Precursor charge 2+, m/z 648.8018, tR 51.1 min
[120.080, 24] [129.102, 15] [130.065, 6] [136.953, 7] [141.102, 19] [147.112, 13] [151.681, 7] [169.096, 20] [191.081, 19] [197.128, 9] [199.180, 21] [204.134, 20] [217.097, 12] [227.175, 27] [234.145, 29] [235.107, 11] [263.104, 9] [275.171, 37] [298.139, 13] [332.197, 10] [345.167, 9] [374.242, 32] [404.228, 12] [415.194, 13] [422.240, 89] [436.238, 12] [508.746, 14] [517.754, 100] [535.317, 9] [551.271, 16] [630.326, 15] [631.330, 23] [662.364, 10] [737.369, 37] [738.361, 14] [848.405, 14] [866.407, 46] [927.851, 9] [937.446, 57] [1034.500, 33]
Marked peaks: 147.112 y1, 436.238 y4, 551.271 y5, 737.369 y7, 866.407 y8, 937.446 y9, 1034.500 y10, 517.754 y10²⁺, 263.104 b2, 129.102 y1-H2O, 848.405 y8-H2O, 508.746 y10-H2O²⁺, 235.107 a2, 141.102 internal PA-CO, 169.096 internal PA, 298.139 internal PAE, 120.080 immonium F
ID: FDPAESVDSTTK
Reliability: 99%
Close rivals: none in contention
Precursor mass error: +0.7 ppm
Share of listed intensity explained: 51%
Cleavages seen: 7 of 11

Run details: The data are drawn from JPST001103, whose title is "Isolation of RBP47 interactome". The material is from Arabidopsis thaliana. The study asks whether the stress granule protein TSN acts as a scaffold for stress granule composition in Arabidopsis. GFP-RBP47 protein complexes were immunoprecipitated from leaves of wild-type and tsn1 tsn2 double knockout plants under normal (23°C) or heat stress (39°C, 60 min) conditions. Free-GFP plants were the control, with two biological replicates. Recorded for this sample: material: leaf; extract: anti-GFP immunoprecipitate, on-bead tryptic digest. The peptides result from digestion with trypsin. Run on LTQ Orbitrap.